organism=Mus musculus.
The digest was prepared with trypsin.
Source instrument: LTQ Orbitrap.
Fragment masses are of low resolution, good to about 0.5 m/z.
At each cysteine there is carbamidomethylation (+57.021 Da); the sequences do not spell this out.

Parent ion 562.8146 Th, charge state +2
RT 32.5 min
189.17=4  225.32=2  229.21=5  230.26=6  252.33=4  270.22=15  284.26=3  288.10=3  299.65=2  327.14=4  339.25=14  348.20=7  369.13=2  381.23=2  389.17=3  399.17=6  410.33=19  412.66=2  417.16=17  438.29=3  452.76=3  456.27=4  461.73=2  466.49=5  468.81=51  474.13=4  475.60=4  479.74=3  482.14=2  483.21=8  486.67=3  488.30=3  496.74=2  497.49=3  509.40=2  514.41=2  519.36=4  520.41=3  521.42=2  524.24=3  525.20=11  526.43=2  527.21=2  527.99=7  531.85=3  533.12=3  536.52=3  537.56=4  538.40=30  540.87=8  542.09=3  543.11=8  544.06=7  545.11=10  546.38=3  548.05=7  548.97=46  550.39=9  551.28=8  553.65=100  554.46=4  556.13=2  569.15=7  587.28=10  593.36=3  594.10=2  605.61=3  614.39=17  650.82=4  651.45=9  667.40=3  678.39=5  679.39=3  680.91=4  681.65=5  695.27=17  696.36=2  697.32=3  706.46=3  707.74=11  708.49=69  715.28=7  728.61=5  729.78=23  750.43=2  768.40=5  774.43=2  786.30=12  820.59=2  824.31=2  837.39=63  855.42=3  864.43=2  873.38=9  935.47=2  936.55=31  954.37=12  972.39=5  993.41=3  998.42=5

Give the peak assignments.
189.17 is b2 | 252.33 is y2 | 270.22 is b3-18 | 288.10 is b3 | 339.25 is y3 | 389.17 is a4 | 399.17 is b4-18 | 410.33 is y4 | 417.16 is b4 | 456.27 is b5-18 | 468.81 is y9^2+ | 474.13 is b5 | 538.40 is y5 | 553.65 is precursor-18^2+ | 587.28 is b6 | 651.45 is y6 | 697.32 is b7-18 | 708.49 is y7 | 715.28 is b7 | 768.40 is b8-18 | 786.30 is b8 | 837.39 is y8 | 855.42 is b9-18 | 873.38 is b9 | 936.55 is y9 | 954.37 is b10-18 | 972.39 is b10

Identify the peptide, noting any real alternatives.
STVEGIQASVK[+6.0201]
Est. probability: 0.99
Alternative assignments: none

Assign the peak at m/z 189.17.
m/z 189.17: b2, the first 2 residues (ST), charge 1+.

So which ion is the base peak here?
The peak at m/z 553.65 belongs to precursor-18^2+, i.e. the whole peptide after loss of water.